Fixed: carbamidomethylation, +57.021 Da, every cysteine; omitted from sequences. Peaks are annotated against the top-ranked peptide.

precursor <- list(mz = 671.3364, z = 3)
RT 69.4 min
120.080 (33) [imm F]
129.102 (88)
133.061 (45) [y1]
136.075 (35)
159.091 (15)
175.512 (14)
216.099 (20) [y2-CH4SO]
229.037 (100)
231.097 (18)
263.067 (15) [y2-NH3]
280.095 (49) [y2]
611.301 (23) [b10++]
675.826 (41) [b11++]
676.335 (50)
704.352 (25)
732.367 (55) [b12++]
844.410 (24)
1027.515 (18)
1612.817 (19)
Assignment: KFRSETITEEELVGLM[Oxidation]N
Certainty: 0.90
PTMs: oxidation on M16
Protein's organism: Homo sapiens
Residues whose order the peaks leave open: K1-E10, V13-L15

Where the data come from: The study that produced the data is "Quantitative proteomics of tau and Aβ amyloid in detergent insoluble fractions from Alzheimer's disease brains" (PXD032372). Derived from Homo sapiens. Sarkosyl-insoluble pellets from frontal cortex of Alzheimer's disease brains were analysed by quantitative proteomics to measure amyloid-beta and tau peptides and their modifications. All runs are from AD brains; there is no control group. Sample details: material: frontal cortex; clinical group: Alzheimer's disease. Enzyme used for proteolysis: Lys-N. Run on Orbitrap Eclipse, fragmented with HCD.